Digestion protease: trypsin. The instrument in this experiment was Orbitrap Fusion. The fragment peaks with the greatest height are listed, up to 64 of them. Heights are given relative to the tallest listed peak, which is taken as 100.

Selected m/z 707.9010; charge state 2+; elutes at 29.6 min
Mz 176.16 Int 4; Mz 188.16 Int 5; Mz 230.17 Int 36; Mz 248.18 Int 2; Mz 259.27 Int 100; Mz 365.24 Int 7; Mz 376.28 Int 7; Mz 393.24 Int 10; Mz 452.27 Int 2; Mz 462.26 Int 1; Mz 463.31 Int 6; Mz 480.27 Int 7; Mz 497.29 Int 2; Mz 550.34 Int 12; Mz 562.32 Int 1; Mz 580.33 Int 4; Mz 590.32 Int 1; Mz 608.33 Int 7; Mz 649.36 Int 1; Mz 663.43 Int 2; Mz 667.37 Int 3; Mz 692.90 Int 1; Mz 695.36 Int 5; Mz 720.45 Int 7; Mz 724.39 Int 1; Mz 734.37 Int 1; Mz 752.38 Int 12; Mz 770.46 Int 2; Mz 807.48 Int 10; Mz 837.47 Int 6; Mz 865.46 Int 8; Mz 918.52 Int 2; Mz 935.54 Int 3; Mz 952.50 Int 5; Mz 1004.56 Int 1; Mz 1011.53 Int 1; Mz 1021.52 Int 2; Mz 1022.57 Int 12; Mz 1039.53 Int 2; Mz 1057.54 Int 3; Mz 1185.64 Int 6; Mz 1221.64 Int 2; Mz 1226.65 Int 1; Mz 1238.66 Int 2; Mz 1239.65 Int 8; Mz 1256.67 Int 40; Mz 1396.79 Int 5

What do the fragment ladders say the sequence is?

The precursor ion (m/z 707.9010, charge 2+) has a neutral mass of 1413.787 Da.

y ions read from the C-terminal end; the starting point is water plus a proton (19.018):
y1 376.28: +357.26 = K(+229.16)
y2 463.31: +87.03 = S
y3 550.34: +87.03 = S
y4 663.43: +113.09 = L/I
y5 720.45: +57.02 = G
y6 807.48: +87.03 = S
y7 935.54: +128.06 = Q
y8 1022.57: +87.03 = S
Last y -> MH+ (whole peptide): 392.22 = Y with the terminal +229.16

From a start of one proton (1.007), the b ions read from the N-terminal end:
b1 393.24: +392.23 = Y with the terminal +229.16
b2 480.27: +87.03 = S
b3 608.33: +128.06 = Q
b4 695.36: +87.03 = S
b5 752.38: +57.02 = G
b6 865.46: +113.08 = L/I
b7 952.50: +87.04 = S
b8 1039.53: +87.03 = S
Subtract the last b ion from the whole peptide (MH+, less water): 357.25 = K(+229.16)

The peptide assignment is (tmt)-YSQSGISSK(tmt), for which the calculated mass is 1413.787 Da. Telling L from I takes more than these masses.

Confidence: very high
Explained peaks: tag ion (230.17), a1 (365.24), y1 (376.28), b1 (393.24), a2 (452.27), b2-H2O (462.26), y2 (463.31), b2 (480.27), y3 (550.34), a3 (580.33), b3-H2O (590.32), b3 (608.33), y4 (663.43), a4 (667.37), b4 (695.36), y5 (720.45), a5 (724.39), b5-H2O (734.37), b5 (752.38), y6 (807.48), a6 (837.47), b6 (865.46), y7-NH3 (918.52), y7 (935.54), b7 (952.50), y8-H2O (1004.56), a8 (1011.53), b8-H2O (1021.52), y8 (1022.57), b8 (1039.53)